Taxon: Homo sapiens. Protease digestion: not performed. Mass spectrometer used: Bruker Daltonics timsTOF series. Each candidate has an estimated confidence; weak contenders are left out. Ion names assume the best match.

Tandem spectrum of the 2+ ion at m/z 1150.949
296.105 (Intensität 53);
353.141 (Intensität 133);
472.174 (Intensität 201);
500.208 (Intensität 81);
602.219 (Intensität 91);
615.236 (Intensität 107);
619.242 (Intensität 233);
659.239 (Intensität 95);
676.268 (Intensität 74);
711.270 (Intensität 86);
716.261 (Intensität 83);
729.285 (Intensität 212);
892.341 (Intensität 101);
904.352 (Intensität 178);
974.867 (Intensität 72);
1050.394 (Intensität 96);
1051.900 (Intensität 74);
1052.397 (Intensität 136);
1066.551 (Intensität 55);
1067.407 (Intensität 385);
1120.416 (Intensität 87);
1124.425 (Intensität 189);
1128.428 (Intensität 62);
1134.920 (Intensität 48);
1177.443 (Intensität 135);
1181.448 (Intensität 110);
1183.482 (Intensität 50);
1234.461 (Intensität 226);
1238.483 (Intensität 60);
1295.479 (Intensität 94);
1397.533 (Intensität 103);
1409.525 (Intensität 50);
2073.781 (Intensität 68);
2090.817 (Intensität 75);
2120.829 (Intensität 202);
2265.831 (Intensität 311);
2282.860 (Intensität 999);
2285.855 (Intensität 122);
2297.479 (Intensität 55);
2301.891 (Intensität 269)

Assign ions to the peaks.
y3 +GNY (353.141) | y4 +F (500.208) | y5 +D (615.236) | y6 +N (729.285) | y7 +Y (892.341) | y10 +GGN (1120.416) | y11 +G (1177.443) | y12 +G (1234.461) | y13 +Y (1397.533) | b5 (472.174) | b6 +F (619.242) | b7 +G (676.268) | b10 +GGN (904.352) | b11 +Y (1067.407) | b12 +G (1124.425) | b13 +G (1181.448) | b14 +G (1238.483) | b15 +G (1295.479) | b16 +N (1409.525) | y6-H2O (711.270) | b6-NH3 (602.219) | b7-NH3 (659.239) | b8-NH3 (716.261) | b11-NH3 (1050.394)

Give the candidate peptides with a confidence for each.
NEGGNFGGGNYGGGGNYNDFGNY [99%]

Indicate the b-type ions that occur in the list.
b5, b6, b7, b10, b11, b12, b13, b14, b15 and b16.

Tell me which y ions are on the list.
y3, y4, y5, y6, y7, y10, y11, y12 and y13.

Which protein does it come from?
Heterogeneous nuclear ribonucleoprotein A3 (HNRNPA3, P51991), residues 313 to 335.